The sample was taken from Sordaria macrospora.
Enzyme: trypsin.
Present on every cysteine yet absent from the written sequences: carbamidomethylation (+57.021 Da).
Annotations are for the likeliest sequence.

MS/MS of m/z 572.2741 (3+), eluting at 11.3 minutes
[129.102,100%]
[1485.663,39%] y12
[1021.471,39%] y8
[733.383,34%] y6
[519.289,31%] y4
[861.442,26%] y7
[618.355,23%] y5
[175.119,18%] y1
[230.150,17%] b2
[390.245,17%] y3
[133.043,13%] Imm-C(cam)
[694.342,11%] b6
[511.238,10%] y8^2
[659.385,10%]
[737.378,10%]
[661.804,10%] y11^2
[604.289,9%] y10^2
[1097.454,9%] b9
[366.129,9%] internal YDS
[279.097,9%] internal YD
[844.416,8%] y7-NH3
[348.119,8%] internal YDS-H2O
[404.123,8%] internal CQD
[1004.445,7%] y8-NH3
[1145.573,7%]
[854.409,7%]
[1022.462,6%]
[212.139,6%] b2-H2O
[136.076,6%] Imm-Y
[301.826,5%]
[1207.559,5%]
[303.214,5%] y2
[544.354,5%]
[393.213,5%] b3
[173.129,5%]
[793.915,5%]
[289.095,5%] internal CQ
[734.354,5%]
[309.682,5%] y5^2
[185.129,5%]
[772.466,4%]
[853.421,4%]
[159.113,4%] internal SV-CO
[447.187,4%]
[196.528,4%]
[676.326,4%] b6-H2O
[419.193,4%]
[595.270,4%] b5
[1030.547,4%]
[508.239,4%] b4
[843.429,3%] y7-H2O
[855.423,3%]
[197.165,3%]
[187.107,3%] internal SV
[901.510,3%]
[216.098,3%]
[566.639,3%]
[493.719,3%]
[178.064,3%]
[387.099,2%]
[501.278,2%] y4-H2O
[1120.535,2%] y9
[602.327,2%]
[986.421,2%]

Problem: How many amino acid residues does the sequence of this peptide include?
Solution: It has 14 residues.

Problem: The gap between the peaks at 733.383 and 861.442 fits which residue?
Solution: Observed difference: 128.059. Matching residue: glutamine (Q). Residue mass: 128.059.

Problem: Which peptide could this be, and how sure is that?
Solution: TKYDSVCQDVESKR, probability 99%

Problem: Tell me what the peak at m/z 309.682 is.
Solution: The peak at m/z 309.682 is assigned to y5^2, which represents the last 5 residues (VESKR), charge 2+.

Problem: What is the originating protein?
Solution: Protein BZZ1 (SMACR_03228, A0A8S8ZU97), residues 158 to 171.

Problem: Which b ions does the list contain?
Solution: b2, b3, b4, b5, b6 and b9.

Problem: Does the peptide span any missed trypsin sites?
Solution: Yes, 2; the enzyme did not cut after K2 and K13.